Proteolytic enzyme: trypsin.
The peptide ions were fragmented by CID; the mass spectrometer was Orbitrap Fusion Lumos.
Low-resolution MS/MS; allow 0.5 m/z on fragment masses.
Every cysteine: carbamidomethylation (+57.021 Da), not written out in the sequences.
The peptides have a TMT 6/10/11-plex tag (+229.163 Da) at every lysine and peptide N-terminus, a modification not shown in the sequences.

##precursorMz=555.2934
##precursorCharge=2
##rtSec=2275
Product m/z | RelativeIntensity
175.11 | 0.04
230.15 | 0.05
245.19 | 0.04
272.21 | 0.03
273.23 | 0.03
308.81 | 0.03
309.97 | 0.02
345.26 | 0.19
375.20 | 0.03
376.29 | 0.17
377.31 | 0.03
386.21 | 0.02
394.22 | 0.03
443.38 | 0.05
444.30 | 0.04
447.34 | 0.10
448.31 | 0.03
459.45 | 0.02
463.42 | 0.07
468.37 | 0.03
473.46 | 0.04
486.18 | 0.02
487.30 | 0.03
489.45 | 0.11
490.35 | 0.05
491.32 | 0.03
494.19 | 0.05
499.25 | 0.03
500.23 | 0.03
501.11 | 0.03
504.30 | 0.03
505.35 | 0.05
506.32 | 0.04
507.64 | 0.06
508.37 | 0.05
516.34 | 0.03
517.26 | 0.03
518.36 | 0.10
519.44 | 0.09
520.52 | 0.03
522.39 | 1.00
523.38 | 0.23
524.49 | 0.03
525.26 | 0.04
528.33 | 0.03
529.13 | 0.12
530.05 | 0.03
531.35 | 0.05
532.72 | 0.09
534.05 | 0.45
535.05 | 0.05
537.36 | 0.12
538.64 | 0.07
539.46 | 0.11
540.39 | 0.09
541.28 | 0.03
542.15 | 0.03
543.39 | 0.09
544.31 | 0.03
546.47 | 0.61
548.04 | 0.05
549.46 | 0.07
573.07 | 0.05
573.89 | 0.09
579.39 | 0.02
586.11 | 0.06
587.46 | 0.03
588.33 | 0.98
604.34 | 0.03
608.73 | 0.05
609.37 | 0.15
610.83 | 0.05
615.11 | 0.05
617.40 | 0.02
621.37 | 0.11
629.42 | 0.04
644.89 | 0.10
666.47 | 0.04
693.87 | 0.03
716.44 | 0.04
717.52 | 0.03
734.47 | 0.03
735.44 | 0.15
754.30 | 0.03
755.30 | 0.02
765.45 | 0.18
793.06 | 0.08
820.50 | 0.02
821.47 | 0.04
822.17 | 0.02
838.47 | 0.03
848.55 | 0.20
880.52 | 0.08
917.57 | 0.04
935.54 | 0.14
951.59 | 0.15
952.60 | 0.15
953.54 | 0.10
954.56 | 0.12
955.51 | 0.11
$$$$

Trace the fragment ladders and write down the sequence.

From precursor m/z 555.2934 and charge 2+, the neutral mass comes to 1108.572 Da.

y series, read from the C-terminus, starting from water plus a proton (19.018):
y1 175.11: +156.09 = R
y ion 522.39: +347.28 = a stretch that the mass alone does not identify
y ion 765.45: +243.06 = possibly D + Q, or E + N, or G + W, or R + S (order not shown)
Gap between the last y ion and the whole peptide (MH+): 344.13 = D with the terminal +229.16

For the b series, read from the N-terminus and start from a proton (1.007):
b1 345.26: +344.25 = D with the terminal +229.16
b3 588.33: +243.07 = possibly D + Q, or E + N, or G + W, or R + S (order not shown)
b4 735.44: +147.11 = F
b5 848.55: +113.11 = L/I
b6 935.54: +86.99 = S
MH+ less water exceeds the last b ion by 156.03, corresponding to R

Putting the steps together: D{243.07}FLSR. This is not a full sequence. Leu and Ile weigh the same, so both are written L.

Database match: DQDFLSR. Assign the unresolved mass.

243.07: QD, 243.086 by calculation
Peptide mass: 1108.572 Da (calculated).

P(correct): 0.98
Peak identities: {"522.39": "y4", "588.33": "b3", "546.47": "prec-H2O++", "523.38": "y4 13C", "848.55": "b5", "345.26": "b1", "765.45": "y6", "735.44": "b4", "935.54": "b6", "505.35": "y4-NH3", "917.57": "b6-H2O", "175.11": "y1", "245.19": "y2-NH3"}